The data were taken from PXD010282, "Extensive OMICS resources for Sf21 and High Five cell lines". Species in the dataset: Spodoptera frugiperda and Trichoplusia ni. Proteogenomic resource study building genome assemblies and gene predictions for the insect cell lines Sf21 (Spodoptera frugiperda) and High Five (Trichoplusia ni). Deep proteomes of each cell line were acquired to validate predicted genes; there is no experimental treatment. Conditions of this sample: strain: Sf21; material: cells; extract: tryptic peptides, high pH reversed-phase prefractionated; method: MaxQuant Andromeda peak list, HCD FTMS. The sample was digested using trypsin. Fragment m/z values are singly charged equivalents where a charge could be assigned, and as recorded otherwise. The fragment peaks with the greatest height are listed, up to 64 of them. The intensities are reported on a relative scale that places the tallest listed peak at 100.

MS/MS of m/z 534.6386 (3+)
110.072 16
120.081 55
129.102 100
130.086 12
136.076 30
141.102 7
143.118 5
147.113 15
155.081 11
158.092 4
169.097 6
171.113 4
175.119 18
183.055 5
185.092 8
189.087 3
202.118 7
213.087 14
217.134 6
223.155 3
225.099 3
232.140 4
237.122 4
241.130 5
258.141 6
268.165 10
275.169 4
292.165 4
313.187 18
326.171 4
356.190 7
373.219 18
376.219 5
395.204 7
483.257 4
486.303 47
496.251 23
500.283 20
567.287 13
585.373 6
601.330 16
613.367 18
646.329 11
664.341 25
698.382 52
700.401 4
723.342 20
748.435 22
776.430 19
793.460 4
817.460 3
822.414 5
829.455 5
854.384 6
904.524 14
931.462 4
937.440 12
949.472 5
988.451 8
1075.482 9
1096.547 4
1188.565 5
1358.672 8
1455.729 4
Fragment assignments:
- y1, 175.119
- y3, 373.219
- y4, 486.303
- y5, 601.330
- y6, 698.382
- b4, 500.283
- b5, 613.367
- b6, 776.430
- b7, 904.524
- y1-NH3, 158.092
- y3-NH3, 356.190
- y5-H2O++, 292.165
- b2-NH3, 241.130
- b4-NH3, 483.257
- a5, 585.373
- a6, 748.435
- PDL internal, 326.171
- immonium Y, 136.076
Leading candidate: TRLELYKPDLPTR, secure
Molecular formula: C72H120N20O21 | Error: +0.2 ppm | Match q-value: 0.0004